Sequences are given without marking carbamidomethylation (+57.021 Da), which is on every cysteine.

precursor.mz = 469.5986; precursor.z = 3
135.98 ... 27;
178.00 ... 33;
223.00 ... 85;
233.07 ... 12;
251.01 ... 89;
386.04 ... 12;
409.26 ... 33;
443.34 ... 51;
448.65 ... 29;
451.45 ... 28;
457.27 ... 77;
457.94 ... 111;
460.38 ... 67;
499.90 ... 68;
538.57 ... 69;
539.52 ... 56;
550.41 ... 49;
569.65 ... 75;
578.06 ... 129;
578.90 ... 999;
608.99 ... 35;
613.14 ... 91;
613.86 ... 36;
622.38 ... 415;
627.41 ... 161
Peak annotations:
443.34 → y7++
499.90 → y8++
550.41 → y9++
578.90 → y10++
622.38 → y11++
251.01 → b2
409.26 → b4
223.00 → a2
Suggested sequence: YSGTLNLDR[Label:13C(6)]VTR[Label:13C(6)] - secure, 99%
Mods: a heavy SILAC label on R9 and a heavy SILAC label on R12 | Chemical formula: C47[13C]12H99N19O20 | Calculated monoisotopic mass: 1405.7716 Da | Bond coverage: 5 of 11 | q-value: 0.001

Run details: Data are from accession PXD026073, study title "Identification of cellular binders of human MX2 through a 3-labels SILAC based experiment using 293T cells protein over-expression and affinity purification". The sample derives from Homo sapiens. Cleavage enzyme: trypsin. Analysis was carried out on LTQ Orbitrap Velos. Fragment tolerance: 0.5 m/z.